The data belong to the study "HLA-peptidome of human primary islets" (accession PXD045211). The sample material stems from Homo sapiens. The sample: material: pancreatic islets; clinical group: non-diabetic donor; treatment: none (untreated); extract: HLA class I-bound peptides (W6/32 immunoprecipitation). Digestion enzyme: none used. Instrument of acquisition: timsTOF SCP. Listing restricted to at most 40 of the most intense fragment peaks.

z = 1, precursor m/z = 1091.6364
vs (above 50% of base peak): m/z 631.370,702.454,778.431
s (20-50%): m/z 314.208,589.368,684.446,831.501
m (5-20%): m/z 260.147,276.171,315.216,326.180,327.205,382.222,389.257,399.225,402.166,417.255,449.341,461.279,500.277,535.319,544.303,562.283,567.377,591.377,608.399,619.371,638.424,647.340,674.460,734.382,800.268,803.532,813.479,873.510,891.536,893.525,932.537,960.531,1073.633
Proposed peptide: SLIFKLEEL - 99%
Mods: none; Monoisotopic mass: 1090.6274 Da; Precursor error: +1.6 ppm; Matched intensity: 73%; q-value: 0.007; Protein: Solute carrier family 35 member C2 (SLC35C2, Q9NQQ7); Protein positions: 128-136; Observed mass: 1090.629 Da; Order taken from the database: S1-L2
Interpreted peaks: 276.171 int. FK, 314.208 b3, 315.216 b3 M+1, 389.257 int. IFK, 461.279 b4, 500.277 int. KLEE, 589.368 b5, 631.370 y5, 674.460 a6, 684.446 b6-18, 702.454 b6, 778.431 y6, 813.479 b7-18, 831.501 b7, 873.510 y7-18, 891.536 y7, 932.537 a8, 960.531 b8, 1073.633 p-18